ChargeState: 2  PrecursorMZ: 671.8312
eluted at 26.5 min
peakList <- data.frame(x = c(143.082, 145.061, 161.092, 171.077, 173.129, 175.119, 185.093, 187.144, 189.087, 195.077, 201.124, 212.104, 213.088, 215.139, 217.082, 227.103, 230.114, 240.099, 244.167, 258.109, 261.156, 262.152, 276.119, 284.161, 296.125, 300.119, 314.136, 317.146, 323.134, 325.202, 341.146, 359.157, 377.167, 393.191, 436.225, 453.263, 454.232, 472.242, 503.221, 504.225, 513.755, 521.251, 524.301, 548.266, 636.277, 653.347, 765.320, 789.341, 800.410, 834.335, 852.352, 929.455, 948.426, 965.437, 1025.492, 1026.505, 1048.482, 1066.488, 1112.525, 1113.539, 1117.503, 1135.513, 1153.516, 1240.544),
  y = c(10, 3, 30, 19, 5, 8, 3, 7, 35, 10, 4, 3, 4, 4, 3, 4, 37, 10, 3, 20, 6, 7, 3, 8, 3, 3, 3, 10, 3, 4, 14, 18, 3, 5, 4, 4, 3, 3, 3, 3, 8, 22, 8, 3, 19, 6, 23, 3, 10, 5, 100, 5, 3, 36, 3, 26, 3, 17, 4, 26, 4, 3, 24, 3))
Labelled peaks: 325.20 y3; 453.26 y4; 524.30 y5; 653.35 y6; 800.41 y7; 929.46 y8; 1026.51 y9; 513.76 y9^2; 1113.54 y10; 230.11 b2; 317.15 b3; 548.27 y10-18^2; 212.10 b2-18; 213.09 b2-17; 300.12 b3-17; 296.13 int SPE-18; 314.14 int SPE
Best candidate: TQSPEFEAQSSK(+4)
Confidence in the match: 0.90
PTMs: a SILAC label on K12 | Chemical formula: C56H83[2H]4N15O23 | Backbone bonds with an ion: 8 of 11 | Protein: Zinc finger protein 768 (ZNF768, Q9H5H4) | Location: 158-169 | Measured neutral mass: 1341.648 Da | Order taken from the database: T1-Q2, S10-K12

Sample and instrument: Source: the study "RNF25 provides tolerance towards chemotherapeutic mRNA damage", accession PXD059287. The sample is from Homo sapiens. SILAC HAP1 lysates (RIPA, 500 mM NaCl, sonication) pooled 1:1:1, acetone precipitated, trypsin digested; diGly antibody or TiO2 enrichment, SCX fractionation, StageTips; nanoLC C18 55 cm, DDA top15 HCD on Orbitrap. The sample: strain: HAP1; material: cells; dose: 5 µM; time: 4 hours; extract: diGly (ubiquitin remnant) peptide enrichment. The protein sample was treated with trypsin for digestion. Mass spectrometer: Q Exactive Plus. Fragmentation method: HCD.